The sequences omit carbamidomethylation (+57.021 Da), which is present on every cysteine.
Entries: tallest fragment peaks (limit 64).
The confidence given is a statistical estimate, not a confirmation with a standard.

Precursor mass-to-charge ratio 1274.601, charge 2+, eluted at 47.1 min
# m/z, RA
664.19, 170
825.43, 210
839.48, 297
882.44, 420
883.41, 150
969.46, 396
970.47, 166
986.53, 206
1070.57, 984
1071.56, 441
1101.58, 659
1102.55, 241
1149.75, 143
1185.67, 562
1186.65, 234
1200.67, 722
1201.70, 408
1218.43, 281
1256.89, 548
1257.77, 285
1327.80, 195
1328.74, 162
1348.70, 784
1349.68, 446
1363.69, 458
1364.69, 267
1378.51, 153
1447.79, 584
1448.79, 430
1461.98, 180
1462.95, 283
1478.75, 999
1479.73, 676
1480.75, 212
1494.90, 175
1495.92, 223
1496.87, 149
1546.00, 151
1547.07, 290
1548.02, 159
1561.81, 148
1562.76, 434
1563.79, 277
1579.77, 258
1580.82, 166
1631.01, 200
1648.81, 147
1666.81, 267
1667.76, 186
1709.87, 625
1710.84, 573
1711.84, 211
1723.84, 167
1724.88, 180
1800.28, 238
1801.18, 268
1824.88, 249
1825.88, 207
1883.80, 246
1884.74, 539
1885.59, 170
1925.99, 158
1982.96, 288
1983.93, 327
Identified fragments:
- y7, 825.43
- y8 +G, 882.44
- y9 +S, 969.46
- y10 +T, 1070.57
- y11 +D, 1185.67
- y12 +Y, 1348.70
- y13 +V, 1447.79
- y14 +D, 1562.76
- y15 +F, 1709.87
- y16 +D, 1824.88
- y17 +T, 1925.99
- y18 +G, 1982.96
- y21++ +LTT, 1149.75
- b8, 839.48
- b9 +F, 986.53
- b10 +D, 1101.58
- b11 +V, 1200.67
- b12 +Y, 1363.69
- b13 +D, 1478.75
- b14 +T, 1579.77
- b15 +S, 1666.81
- b16 +G, 1723.84
- b14-H2O, 1561.81
- b15-H2O, 1648.81
- y8 13C, 883.41
- y9 13C, 970.47
- y10 13C, 1071.56
- b10 13C, 1102.55
- y11 13C, 1186.65
- b11 13C, 1201.70
- y12 13C, 1349.68
- b12 13C, 1364.69
- y13 13C, 1448.79
- b13 13C, 1479.73
- y14 13C, 1563.79
- b14 13C, 1580.82
- b15 13C, 1667.76
- y15 13C, 1710.84
- b16 13C, 1724.88
- y16 13C, 1825.88
- y18 13C, 1983.93
Proposed peptide: IHLTTGTDFDVYDTSGPQNVDPR
Conf.: 99%
Lower-ranked matches: -
Chemical formula: C110H166N30O40; Theoretical neutral mass: 2547.1878 Da; Bond coverage: 13 of 22; Protein: Uncharacterized protein (CHLRE_05g240850v5, A8J841); Position in protein: 119-141; Organism: Chlamydomonas reinhardtii; Order not fixed by the main ion series: I1-H2, L3-T5, P17-R23

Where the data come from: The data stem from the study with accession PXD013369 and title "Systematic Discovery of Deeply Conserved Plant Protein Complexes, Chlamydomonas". The sample under study is from Chlamydomonas reinhardtii. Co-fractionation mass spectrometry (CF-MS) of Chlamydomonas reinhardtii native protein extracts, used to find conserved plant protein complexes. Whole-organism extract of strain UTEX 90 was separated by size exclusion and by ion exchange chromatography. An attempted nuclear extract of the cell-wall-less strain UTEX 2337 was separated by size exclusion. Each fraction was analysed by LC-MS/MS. Sample details: run type: fraction series; material: whole cells; fraction: 50. Protein cleavage by trypsin. MS/MS fragmentation: CID. Fragment masses are of low resolution, good to about 0.5 m/z.